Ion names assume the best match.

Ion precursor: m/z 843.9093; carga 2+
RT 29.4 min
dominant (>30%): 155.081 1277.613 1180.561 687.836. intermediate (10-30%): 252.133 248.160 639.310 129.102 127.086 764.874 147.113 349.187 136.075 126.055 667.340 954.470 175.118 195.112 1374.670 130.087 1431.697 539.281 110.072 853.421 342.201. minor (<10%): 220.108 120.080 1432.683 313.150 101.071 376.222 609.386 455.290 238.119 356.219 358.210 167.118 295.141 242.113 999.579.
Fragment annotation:
147.11  y1+ +K
248.16  y2+ +T
376.22  y3+ +Q
539.28  y4+ +Y
667.34  y6+ +GA
853.42  y7+ +W
954.47  y8+ +T
1180.56  y10+ +PE
1277.61  y11+ +P
639.31  y11++
1374.67  y12+ +P
687.84  y12++
1431.70  y13+ +G
764.87  y14++ +P
313.15  b4+
129.10  y1-H2O+
130.09  y1-NH3+
358.21  y3-H2O+
238.12  b3-H2O+
295.14  b4-H2O+
127.09  internal PG-CO
155.08  internal PG
167.12  internal PP-CO
195.11  internal PP
242.11  internal SPG
252.13  internal PGP
349.19  internal PGPP
101.07  Q immonium
136.08  Y immonium
Candidate sequences:
#1 ASPGPPPETWGAYQTK (prob. 99%)
PTMs: none | Calculated monoisotopic mass: 1685.8049 Da | Precursor error: -0.5 ppm | Explained intensity: 85% | Bond coverage: 12 of 15 | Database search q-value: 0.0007 | Source protein: Uncharacterized protein (PCOR1329_LOCUS59054, A0ABN9VL37) | Residues whose order the peaks leave open: A1-S2, P7-E8, G11-A12

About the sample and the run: The sample originates from Prorocentrum donghaiense. Sample conditions: material: cells (field phytoplankton); setting: coastal sea, dinoflagellate bloom area; extract: tryptic peptides, high-pH reversed-phase fraction. Enzyme used for proteolysis: trypsin. Tandem mass spectra were obtained on Q Exactive HF by means of HCD fragmentation.